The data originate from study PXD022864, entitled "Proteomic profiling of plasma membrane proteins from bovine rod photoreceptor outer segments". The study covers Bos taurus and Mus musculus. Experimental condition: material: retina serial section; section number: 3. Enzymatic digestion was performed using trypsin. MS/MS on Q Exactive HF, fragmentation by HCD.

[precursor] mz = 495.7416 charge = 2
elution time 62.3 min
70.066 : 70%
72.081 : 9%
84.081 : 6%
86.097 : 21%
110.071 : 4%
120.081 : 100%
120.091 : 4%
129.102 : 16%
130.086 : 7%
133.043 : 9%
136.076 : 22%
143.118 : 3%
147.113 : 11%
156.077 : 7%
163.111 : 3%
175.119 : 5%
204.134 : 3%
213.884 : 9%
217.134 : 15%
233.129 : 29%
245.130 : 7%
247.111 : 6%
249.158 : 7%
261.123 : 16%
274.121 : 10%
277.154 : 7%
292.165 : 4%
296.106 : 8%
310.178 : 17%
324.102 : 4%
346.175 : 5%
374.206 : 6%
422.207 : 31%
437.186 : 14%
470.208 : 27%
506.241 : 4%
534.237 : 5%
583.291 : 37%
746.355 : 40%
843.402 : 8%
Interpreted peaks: 120.081 [immonium F], 70.066 [immonium P], 746.355 [y_5+], 583.291 [y_4+], 422.207 [y_6++], 233.129 [int(PY-CO)], 470.208 [y_3+], 136.076 [immonium Y], 86.097 [immonium L/I], 310.178 [y_2+], 261.123 [int(PY)], 129.102 [y_1-H2O+], 217.134 [a_2+], 437.186 [int(YLC(cam))], 147.113 [y_1+], 274.121 [int(LC(cam))], 133.043 [immonium C(cam)], 843.402 [y_6+], 296.106 [int(C(cam)Y-CO)], 245.130 [b_2+], 130.086 [y_1-NH3+], 249.158 [int(YL-CO)], 277.154 [int(YL)], 374.206 [int(PYL)], 84.081 [immonium K-NH3], 534.237 [int(PYLC(cam))], 324.102 [int(C(cam)Y)], 292.165 [y_2-H2O+]
Best match: FPYLC(cam)YK
Estimated confidence: 99%
PTMs: carbamidomethylation on C5
Bonds covered: 6 of 6
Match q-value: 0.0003
Neutral mass: 989.469 Da